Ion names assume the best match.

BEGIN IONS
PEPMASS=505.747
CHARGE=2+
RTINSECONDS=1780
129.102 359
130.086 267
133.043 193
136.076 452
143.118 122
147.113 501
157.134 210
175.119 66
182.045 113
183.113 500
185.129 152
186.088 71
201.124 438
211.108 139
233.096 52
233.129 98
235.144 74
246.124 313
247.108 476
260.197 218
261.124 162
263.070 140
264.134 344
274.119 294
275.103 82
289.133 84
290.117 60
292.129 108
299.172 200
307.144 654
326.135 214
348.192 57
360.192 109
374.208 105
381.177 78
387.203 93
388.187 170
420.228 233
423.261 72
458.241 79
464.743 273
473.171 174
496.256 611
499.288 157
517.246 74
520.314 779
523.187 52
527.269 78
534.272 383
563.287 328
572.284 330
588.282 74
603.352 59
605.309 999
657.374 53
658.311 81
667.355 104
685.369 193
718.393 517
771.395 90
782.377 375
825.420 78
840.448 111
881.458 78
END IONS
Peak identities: y4 = 520.31; y1 = 147.11; Y immonium = 136.08; a2 = 201.12; y6 = 782.38; y1-H2O = 129.10; y1-NH3 = 130.09; y2 = 260.20; b3-H2O = 326.14; b4-H2O = 473.17; b2-H2O = 211.11; internal PYL = 374.21; y5 = 667.36; y3 = 423.26; y5-CH4SO = 603.35; internal DM(+15.99)PY = 523.19
Ranked matches: {"EVDM(+15.99)PYLK": "99%"}
Molecular formula: C45H71N9O15S | Calculated mass: 1009.4790 Da | Cleavages seen: 6 of 7 | Organism: Sulfurospirillum multivorans | Residues whose order the peaks leave open: E1-V2
Probably mixed in: QYIANLC(+57.02)K, charge 2, m/z 505.26; its peaks: b2 = 292.13; y2 = 307.14; y3 = 420.23; y4 = 534.27; y5 = 605.31; y6 = 718.39; y7 = 881.46

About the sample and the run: The study covers Sulfurospirillum multivorans and Sulfurospirillum cavolei NBRC 109482. The sample: material: cells; extract: crude extract, short SDS gel cleanup. Digestion: trypsin. The mass spectrometer used was Orbitrap Fusion, with HCD as the fragmentation method.